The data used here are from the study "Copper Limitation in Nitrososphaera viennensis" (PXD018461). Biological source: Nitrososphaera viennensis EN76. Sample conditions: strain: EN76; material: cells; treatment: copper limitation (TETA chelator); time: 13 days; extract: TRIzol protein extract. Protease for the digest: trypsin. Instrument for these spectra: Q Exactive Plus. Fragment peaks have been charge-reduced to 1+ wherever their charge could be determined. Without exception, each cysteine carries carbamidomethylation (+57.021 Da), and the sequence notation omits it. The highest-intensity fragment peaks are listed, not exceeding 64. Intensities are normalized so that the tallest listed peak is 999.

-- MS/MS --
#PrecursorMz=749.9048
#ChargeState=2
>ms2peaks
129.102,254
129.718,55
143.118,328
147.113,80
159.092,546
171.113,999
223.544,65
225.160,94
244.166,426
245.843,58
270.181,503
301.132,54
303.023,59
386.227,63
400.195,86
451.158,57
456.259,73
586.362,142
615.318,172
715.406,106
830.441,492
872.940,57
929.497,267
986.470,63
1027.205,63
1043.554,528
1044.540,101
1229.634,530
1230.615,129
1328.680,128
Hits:
  AVVWNVDESRVPK - near certain, 99%
Mods: none
Chemical formula: C67H107N19O20
Monoisotopic mass: 1497.7940 Da
Mass error: +0.7 ppm
Protein's organism: Nitrososphaera viennensis
Measured neutral mass: 1497.795 Da
Peak assignments: 129.102: y1-H2O | 143.118: a2 | 147.113: y1 | 159.092: Imm-W | 171.113: b2 | 244.166: y2 | 270.181: b3 | 301.132: internal-WN | 400.195: internal-VWN | 456.259: b4 | 586.362: y5 | 615.318: y10++ | 715.406: y6 | 830.441: y7 | 929.497: y8 | 1043.554: y9 | 1229.634: y10 | 1328.680: y11